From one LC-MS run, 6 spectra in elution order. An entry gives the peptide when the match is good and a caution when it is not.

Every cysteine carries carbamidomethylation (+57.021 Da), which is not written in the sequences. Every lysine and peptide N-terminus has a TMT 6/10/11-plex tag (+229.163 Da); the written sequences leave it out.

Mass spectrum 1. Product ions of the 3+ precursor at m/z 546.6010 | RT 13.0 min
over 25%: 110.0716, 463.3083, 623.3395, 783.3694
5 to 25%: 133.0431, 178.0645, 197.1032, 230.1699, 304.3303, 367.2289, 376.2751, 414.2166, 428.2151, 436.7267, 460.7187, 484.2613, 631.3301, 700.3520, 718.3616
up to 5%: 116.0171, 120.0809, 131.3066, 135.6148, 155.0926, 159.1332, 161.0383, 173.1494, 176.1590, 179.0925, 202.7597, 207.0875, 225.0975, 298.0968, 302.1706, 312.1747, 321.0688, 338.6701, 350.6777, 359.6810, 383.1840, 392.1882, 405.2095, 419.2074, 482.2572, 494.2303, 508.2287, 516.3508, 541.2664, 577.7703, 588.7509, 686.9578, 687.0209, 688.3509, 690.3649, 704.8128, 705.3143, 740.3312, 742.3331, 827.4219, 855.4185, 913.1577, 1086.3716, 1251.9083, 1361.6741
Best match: HN[Deamidated]FSHCCSK selected as M+2 (probable, 85%) / HNFSHCCSK selected as M+3 (unlikely, 5%)
Either deamidation, or the instrument picked a heavier isotope.
Monoisotopic mass: 1634.7699 Da
Bonds covered: 7 of 8
Protein: Afamin (AFM, P43652)
Residues: 108-116
Stretches of unproven order: F3-S4
Assignments, taking the likeliest candidate: Imm-H at 110.0716 | y(3) at 623.3395 | y(2) at 463.3083 | y(4) at 783.3694 | intact tag at 230.1699 | y(5)^2+ at 460.7187 | Imm-C(cam) at 133.0431 | y(1) at 376.2751 | SH-CO internal at 197.1032 | b(1) at 367.2289 | y(4)^2+ at 392.1882 | SH internal at 225.0975 | HC internal at 298.0968 | y(7)^2+ at 577.7703 | CC internal at 321.0688 | Imm-F at 120.0809 | b(2) at 482.2572 | SH-H2O internal at 207.0875 | y(3)^2+ at 312.1747 | y(4)-H2O^2+ at 383.1840

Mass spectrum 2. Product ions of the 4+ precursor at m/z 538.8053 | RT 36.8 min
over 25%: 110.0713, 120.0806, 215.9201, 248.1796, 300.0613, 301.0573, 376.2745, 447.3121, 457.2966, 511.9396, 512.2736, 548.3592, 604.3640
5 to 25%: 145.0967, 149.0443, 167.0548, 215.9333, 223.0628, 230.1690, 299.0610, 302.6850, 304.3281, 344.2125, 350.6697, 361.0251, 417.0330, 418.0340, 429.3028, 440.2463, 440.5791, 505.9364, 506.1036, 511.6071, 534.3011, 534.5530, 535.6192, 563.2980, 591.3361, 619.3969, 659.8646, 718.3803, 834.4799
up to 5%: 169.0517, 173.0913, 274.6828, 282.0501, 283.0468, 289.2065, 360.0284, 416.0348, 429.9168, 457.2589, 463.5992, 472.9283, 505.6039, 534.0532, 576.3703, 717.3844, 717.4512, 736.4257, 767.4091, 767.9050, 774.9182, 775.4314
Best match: NIFISPVSISMALAM[Oxidation]LSL (unlikely, 20%) / NIFISPVSISM[Oxidation]ALAMLSL (unlikely, 10%)
Positional isomers that this scan does not fully resolve.
Assignments, taking the likeliest candidate: Imm-F at 120.0806 | b(2) at 457.2966 | b(3) at 604.3640 | b(1) at 344.2125 | intact tag at 230.1690 | prec-NH3^4+ at 534.5530 | prec-H2O^4+ at 534.3011 | a(2) at 429.3028 | b(4) at 717.4512 | a(3) at 576.3703

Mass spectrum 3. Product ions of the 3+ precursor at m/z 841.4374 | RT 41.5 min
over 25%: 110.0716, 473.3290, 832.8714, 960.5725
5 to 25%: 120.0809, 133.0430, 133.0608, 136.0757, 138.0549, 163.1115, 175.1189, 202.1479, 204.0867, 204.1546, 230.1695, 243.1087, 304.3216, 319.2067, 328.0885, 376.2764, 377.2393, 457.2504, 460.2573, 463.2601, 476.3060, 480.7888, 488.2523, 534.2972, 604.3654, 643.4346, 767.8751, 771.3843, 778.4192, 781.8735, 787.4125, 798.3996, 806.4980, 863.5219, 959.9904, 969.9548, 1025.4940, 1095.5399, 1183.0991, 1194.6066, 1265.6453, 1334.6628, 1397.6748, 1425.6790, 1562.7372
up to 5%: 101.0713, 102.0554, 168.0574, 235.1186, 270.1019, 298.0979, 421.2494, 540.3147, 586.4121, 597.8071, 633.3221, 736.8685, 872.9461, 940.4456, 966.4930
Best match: FVQGN[Deamidated]STEVACHPGYGLPK selected as M+2 (possible, 55%) / FVQGNSTEVACHPGYGLPK selected as M+3 (unlikely, 35%)
Either deamidation, or the instrument picked a heavier isotope.
Protein: Complement factor H-related protein 3 (CFHR3, Q02985)
Residues: 104-122
Assignments, taking the likeliest candidate: Imm-H at 110.0716 | y(7) at 960.5725 | y(2) at 473.3290 | intact tag at 230.1695 | Imm-C(cam) at 133.0430 | Imm-Y at 136.0757 | y(4) at 643.4346 | y(6) at 863.5219 | Imm-F at 120.0809 | y(7)^2+ at 480.7888 | b(1) at 377.2393 | y(1) at 376.2764 | b(2) at 476.3060 | y(5) at 806.4980 | b(3) at 604.3654 | PGYGL internal at 488.2523 | CH-CO internal at 270.1019 | Imm-E at 102.0554 | y(14)^2+ at 872.9461 | HP internal at 235.1186 | y(3) at 586.4121 | CH internal at 298.0979 | Imm-Q at 101.0713

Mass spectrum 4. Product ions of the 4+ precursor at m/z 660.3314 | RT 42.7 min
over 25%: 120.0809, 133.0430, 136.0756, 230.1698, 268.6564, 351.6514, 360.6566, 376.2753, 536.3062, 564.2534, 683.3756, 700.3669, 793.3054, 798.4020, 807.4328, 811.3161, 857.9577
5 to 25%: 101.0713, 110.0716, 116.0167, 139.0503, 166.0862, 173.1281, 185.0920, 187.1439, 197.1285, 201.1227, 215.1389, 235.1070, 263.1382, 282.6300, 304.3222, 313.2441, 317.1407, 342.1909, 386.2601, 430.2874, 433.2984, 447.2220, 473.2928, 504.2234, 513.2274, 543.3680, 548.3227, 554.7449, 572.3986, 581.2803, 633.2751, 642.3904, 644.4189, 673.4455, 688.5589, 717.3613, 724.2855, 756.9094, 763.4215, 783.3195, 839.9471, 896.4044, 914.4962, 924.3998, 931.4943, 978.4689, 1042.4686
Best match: CGNCSLTTLKDEDFCK selected as M+3 (possible, 60%) / CGN[Deamidated]CSLTTLKDEDFCK selected as M+2 (possible, 40%)
Either deamidation, or the instrument picked a heavier isotope.
Protein: Selenoprotein P (SELENOP, P49908)
Residues: 172-187
Assignments, taking the likeliest candidate: y(1) at 376.2753 | y(2) at 536.3062 | Imm-F at 120.0809 | y(10)^2+ at 857.9577 | intact tag at 230.1698 | y(9)^2+ at 807.4328 | y(3) at 683.3756 | Imm-C(cam) at 133.0430 | y(7)^2+ at 700.3669 | y(2)^2+ at 268.6564 | y(4) at 798.4020 | y(6)-NH3^2+ at 513.2274 | y(8)^2+ at 756.9094 | y(3)^2+ at 342.1909 | y(6) at 1042.4686 | TLK internal at 572.3986 | KDED internal at 717.3613 | b(2) at 447.2220 | TTLK internal at 673.4455 | y(11)^2+ at 914.4962

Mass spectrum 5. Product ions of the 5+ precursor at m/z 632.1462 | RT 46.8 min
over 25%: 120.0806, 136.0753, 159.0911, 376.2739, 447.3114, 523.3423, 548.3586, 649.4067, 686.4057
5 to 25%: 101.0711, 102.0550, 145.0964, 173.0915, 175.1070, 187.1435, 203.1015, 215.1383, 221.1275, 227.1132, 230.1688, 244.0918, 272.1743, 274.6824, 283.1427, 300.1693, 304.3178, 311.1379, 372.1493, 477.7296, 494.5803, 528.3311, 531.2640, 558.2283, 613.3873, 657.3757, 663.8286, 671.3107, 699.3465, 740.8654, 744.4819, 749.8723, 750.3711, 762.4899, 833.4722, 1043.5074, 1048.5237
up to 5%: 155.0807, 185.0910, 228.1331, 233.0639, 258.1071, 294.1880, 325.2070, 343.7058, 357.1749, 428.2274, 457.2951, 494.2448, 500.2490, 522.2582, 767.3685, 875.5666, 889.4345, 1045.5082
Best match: M[Oxidation]VSHHNLTTGATLINEQWLLTTAK selected as M+3 (unlikely, 35%) / M[Oxidation]VSHHN[Deamidated]LTTGATLINEQWLLTTAK selected as M+2 (unlikely, 25%) / M[Oxidation]VSHHNLTTGATLIN[Deamidated]EQWLLTTAK selected as M+2 (unlikely, 20%) / M[Oxidation]VSHHNLTTGATLINEQ[Deamidated]WLLTTAK selected as M+2 (unlikely, 5%)
Either deamidation, or the instrument picked a heavier isotope.
Assignments, taking the likeliest candidate: y(1) at 376.2739 | y(2) at 447.3114 | Imm-W at 159.0911 | y(3) at 548.3586 | y(4) at 649.4067 | y(5) at 762.4899 | NEQ internal at 372.1493 | intact tag at 230.1688 | NEQW internal at 558.2283 | Imm-Q at 101.0711 | y(5)-H2O at 744.4819 | Imm-E at 102.0550 | y(3)^2+ at 274.6824 | y(4)^2+ at 325.2070 | y(6) at 875.5666 | INE internal at 357.1749 | QWL internal at 428.2274

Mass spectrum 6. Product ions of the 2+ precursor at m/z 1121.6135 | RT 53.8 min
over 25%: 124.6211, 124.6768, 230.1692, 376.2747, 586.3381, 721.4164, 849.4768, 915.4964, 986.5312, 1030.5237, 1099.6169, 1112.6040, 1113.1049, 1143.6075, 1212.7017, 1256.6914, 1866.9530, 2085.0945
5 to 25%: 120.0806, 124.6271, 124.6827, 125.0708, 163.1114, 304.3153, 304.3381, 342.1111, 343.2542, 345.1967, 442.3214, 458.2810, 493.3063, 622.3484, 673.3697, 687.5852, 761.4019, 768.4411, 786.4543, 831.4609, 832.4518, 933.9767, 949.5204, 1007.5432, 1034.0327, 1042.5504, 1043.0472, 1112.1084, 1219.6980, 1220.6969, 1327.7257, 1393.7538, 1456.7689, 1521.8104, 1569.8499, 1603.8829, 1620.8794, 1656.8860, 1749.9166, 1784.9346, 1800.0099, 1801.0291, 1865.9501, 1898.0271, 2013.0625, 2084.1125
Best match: DLQSLEDILHQVEN[Deamidated]K selected as M+2 (possible, 60%) / DLQSLEDILHQVENK selected as M+3 (unlikely, 30%)
Either deamidation, or the instrument picked a heavier isotope.
Protein: Fibrinogen gamma chain (FGG, P02679)
Residues: 65-79
Assignments, taking the likeliest candidate: y(1) at 376.2747 | b(7) at 1030.5237 | b(9) at 1256.6914 | b(8) at 1143.6075 | b(6) at 915.4964 | b(3) at 586.3381 | intact tag at 230.1692 | b(1) at 345.1967 | b(10) at 1393.7538 | b(11) at 1521.8104 | b(5) at 786.4543 | b(4) at 673.3697 | b(13) at 1749.9166 | b(12) at 1620.8794 | b(2) at 458.2810 | b(11)^2+ at 761.4019 | b(5)-H2O at 768.4411

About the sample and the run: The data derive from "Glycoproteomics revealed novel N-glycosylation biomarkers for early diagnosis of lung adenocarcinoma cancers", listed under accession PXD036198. Taxon: Homo sapiens. The study asked whether plasma protein N-glycosylation sites can serve as biomarkers for early diagnosis of lung adenocarcinoma. Plasma from stage I lung adenocarcinoma patients and healthy controls was TMT-labelled, enriched for N-glycopeptides and analysed by LC-MS/MS. Only a few fraction runs of one multiplexed set are deposited here. Plasma digested with trypsin, TMT 10plex labelled, high-pH fractionated, HILIC N-glycopeptide enrichment, PNGase F deglycosylation, C18 desalting; nanoLC-MS/MS on Q Exactive HF-X, data-dependent HCD top 20. Experimental condition: material: blood plasma; extract: HILIC-enriched N-glycopeptides, deglycosylated with PNGase F; mixed groups: stage I lung adenocarcinoma and healthy controls. Enzymatic digestion was performed using trypsin. Peptides were fragmented with HCD.